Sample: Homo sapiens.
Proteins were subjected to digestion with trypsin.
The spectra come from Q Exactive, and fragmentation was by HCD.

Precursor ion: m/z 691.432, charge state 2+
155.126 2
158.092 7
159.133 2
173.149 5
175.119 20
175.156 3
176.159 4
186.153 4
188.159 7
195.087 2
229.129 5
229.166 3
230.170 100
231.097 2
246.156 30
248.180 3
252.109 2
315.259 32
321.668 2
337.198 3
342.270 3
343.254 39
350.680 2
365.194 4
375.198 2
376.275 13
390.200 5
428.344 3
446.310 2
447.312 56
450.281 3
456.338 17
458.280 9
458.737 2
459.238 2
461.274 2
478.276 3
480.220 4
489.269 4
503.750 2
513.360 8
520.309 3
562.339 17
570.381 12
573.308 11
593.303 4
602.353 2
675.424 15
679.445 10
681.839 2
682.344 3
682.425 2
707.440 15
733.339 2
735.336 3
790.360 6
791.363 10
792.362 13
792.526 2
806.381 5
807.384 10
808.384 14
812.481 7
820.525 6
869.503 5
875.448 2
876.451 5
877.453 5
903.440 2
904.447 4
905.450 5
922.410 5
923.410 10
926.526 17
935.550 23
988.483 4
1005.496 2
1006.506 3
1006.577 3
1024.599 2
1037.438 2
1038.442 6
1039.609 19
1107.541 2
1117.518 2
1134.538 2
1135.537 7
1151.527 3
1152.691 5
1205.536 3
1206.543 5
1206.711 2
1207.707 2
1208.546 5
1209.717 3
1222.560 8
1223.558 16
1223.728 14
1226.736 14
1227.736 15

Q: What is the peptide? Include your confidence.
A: [+229.1629]-ILGGHLDAK[+229.1629]
Probability correct: 99%

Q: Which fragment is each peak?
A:
| m/z | ion |
|---|---|
| 230.170 | cleaved tag |
| 252.109 | int GGH |
| 315.259 | a1 |
| 343.254 | b1 |
| 365.194 | int LGGH |
| 376.275 | y1 |
| 428.344 | a2 |
| 447.312 | y2 |
| 456.338 | b2 |
| 513.360 | b3 |
| 520.309 | y8 2+ |
| 562.339 | y3 |
| 570.381 | b4 |
| 675.424 | y4 |
| 679.445 | a5 |
| 682.425 | prec-H2O 2+ |
| 707.440 | b5 |
| 792.526 | a6 |
| 812.481 | y5 |
| 820.525 | b6 |
| 869.503 | y6 |
| 926.526 | y7 |
| 935.550 | b7 |
| 1039.609 | y8 |

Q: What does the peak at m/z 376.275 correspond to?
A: What appears at m/z 376.275 is y1, namely the last residue (K), charge 1+.

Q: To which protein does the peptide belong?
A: Haptoglobin (HP, P00738), residues 162 to 170 (not unique: other genes encoding it, 1).

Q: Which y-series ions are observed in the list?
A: y1, y2, y3, y4, y5, y6, y7 and y8.

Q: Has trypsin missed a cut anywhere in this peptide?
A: Missed cleavages: none.